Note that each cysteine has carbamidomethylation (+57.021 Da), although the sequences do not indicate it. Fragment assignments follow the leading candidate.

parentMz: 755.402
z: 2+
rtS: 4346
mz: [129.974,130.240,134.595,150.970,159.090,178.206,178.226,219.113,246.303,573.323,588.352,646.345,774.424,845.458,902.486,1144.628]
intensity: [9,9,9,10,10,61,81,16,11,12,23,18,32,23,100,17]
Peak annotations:
y5 588.352
y6 +W 774.424
y7 +A 845.458
y8 +G 902.486
y9 +K(gg) 1144.628
y10^2 +F 646.345
b2 +AF 219.113
imm(W) 159.090
Best hit: AFFK(gg)GAWSNVLR [0.99]
Modified residues: a diglycine remnant of ubiquitin on K4 | Chemical formula: C71H104N20O17 | Monoisotopic mass: 1508.7888 Da | Backbone bonds with an ion: 6 of 11 | Precursor neutral mass: 1508.789 Da | Stretches of unproven order: A1-F2, S8-R12

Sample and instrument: The specimen is from Homo sapiens. The sample: strain: HEK293T; material: cells; genotype: mysterin RING finger and RZ finger mutant (H4014N/H4509A) overexpression; extract: K-ε-GG ubiquitin remnant peptide enrichment. Proteins were digested with trypsin. Instrument: Orbitrap Fusion Lumos; fragmentation: HCD.